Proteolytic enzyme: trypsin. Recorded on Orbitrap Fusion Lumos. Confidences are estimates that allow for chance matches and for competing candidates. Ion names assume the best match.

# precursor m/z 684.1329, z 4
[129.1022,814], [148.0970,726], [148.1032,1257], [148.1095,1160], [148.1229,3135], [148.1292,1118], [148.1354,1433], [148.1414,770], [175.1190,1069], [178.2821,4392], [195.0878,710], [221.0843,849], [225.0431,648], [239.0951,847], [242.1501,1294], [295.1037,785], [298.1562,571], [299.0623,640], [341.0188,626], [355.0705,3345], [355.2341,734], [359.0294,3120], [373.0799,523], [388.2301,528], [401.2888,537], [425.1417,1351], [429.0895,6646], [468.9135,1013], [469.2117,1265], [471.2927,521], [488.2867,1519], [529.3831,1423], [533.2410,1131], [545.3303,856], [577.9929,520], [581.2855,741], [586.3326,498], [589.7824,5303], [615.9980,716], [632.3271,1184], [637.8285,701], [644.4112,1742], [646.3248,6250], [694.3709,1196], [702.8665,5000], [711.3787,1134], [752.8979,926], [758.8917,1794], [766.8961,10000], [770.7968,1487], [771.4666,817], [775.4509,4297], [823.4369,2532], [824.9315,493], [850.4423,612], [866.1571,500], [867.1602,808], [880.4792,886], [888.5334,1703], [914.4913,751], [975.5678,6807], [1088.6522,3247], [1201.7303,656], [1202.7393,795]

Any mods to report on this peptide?
No, nothing to report.

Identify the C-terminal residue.
The residue is arginine (R).

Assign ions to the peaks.
- 766.8961: b13 2+
- 975.5678: y8
- 646.3248: b11 2+
- 589.7824: b10 2+
- 702.8665: b12 2+
- 775.4509: y6
- 1088.6522: y9
- 823.4369: b14 2+
- 644.4112: y5
- 888.5334: y7
- 488.2867: y8 2+
- 529.3831: y4
- 425.1417: b4
- 242.1501: int. QL
- 469.2117: b8 2+
- 533.2410: b9 2+
- 175.1190: y1
- 468.9135: b12 3+
- 1202.7393: y10 isotope
- 914.4913: b16-H2O 2+
- 355.2341: int. QLI
- 615.9980: b16 3+
- 195.0878: b2
- 1201.7303: y10
- 401.2888: y3
- 388.2301: y6 2+
- 866.1571: y22 3+

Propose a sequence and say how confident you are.
HGDDLRQDQLILQIISLMDKLLR
Estimated confidence: very high

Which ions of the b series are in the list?
b2, b4, b8, b9, b10, b11, b12, b13, b14 and b16.

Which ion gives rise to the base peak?
The peak at m/z 766.8961 is b13 2+: the first 13 residues (HGDDLRQDQLILQ), charge 2+.